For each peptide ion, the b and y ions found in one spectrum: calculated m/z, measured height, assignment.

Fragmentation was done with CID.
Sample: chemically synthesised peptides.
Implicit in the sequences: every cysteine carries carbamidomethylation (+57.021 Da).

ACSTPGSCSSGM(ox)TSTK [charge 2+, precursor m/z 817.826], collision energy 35
(232.075, 1) = b(2);
(248.160, 1) = y(2);
(319.107, 1) = b(3);
(335.193, 2) = y(3);
(407.684, 1) = y(8)++;
(420.155, 5) = b(4);
(436.240, 3) = y(4);
(487.700, 1) = y(9)++;
(517.208, 1) = b(5);
(531.216, 1) = y(10)++;
(559.726, 1) = y(11)++;
(574.229, 1) = b(6);
(583.276, 1) = y(5);
(608.253, 48) = y(12)++;
(640.297, 5) = y(6);
(658.776, 11) = y(13)++;
(661.261, 2) = b(7);
(702.292, 9) = y(14)++;
(727.329, 4) = y(7);
(782.308, 3) = y(15)++;
(821.292, 1) = b(8);
(908.324, 1) = b(9);
(974.392, 9) = y(9);
(995.356, 1) = b(10);
(1052.377, 1) = b(11);
(1061.424, 5) = y(10);
(1118.445, 5) = y(11);
(1199.413, 2) = b(12);
(1215.498, 100) = y(12);
(1300.460, 1) = b(13);
(1316.546, 6) = y(13);
(1387.492, 1) = b(14);
(1403.578, 7) = y(14);
(1488.540, 1) = b(15)

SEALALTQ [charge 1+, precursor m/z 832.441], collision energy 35
(248.124, 3) = y(2);
(288.119, 5) = b(3);
(361.208, 9) = y(3);
(401.203, 5) = b(4);
(432.245, 13) = y(4);
(472.240, 33) = b(5);
(545.329, 11) = y(5);
(585.324, 95) = b(6);
(616.366, 14) = y(6);
(686.372, 100) = b(7);
(745.409, 1) = y(7)

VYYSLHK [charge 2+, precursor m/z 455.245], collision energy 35
(147.113, 1) = y(1);
(263.139, 22) = b(2);
(284.172, 2) = y(2);
(324.179, 2) = y(5)++;
(382.192, 1) = b(6)++;
(397.256, 2) = y(3);
(405.711, 11) = y(6)++;
(426.202, 3) = b(3);
(484.288, 11) = y(4);
(513.234, 1) = b(4);
(626.318, 1) = b(5);
(647.351, 100) = y(5);
(763.377, 6) = b(6);
(810.414, 12) = y(6)